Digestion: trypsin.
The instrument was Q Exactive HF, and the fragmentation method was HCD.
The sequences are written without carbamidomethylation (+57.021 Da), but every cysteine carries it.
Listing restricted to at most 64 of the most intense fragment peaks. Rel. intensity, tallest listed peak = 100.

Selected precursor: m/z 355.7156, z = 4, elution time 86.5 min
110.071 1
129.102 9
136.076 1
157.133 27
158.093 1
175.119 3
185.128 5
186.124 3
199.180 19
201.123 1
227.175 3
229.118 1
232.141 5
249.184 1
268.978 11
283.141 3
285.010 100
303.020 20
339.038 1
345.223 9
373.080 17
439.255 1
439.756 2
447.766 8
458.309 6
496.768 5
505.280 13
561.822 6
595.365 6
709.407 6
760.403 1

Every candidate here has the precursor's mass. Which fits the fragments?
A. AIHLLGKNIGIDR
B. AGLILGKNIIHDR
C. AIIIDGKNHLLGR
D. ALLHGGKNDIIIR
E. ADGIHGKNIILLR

Pick C, AIIIDGKNHLLGR.

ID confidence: 0.99
What each peak is:
m/z 157.133: a2
m/z 505.280: y9²⁺
m/z 345.223: y3
m/z 447.766: y8²⁺
m/z 561.822: y10²⁺
m/z 458.309: y4
m/z 709.407: y6
m/z 595.365: y5
m/z 185.128: b2
m/z 232.141: y2
m/z 496.768: y9-NH3²⁺
m/z 175.119: y1
m/z 110.071: Imm-H
m/z 158.093: y1-NH3
m/z 439.255: y8-NH3²⁺